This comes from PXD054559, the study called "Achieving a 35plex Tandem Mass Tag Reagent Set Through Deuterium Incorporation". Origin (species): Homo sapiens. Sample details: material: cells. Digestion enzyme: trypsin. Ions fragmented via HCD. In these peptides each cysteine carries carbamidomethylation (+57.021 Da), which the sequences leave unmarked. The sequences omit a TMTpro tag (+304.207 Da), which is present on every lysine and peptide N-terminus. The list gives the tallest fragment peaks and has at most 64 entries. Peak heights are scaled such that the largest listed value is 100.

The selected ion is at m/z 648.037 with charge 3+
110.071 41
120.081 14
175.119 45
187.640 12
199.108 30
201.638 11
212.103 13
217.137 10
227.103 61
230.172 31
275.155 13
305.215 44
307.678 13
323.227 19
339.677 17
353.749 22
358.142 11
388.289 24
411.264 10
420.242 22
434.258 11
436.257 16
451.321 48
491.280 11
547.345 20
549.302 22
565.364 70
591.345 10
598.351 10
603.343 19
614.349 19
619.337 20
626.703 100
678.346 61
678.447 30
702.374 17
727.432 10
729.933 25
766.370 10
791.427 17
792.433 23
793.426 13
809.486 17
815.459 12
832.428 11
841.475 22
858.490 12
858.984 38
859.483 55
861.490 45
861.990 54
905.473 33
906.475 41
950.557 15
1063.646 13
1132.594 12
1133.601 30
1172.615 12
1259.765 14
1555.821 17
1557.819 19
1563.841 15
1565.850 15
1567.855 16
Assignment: DAQM[Oxidation]LIEDVKR, 90%
Modifications: oxidation on M4; Chemical formula: C71[13C]14H146N18[15N]4O26S; Theoretical neutral mass: 1941.0850 Da; Source protein: Transcription elongation factor SPT6 (SUPT6H, Q7KZ85); Protein's organism: Homo sapiens; Measured neutral mass: 1941.089 Da
Identified fragments: 626.703 = p-CH4SO^3, 175.119 = y1, 305.215 = intact tag, 420.242 = b1, 353.749 = y3^2, 619.337 = b3, 702.374 = b4-CH4SO, 950.557 = y5, 1259.765 = y8-CH4SO, 1063.646 = y6, 815.459 = b5-CH4SO, 1172.615 = b8-CH4SO, 491.280 = b2, 591.345 = a3, 411.264 = y4^2, 766.370 = b4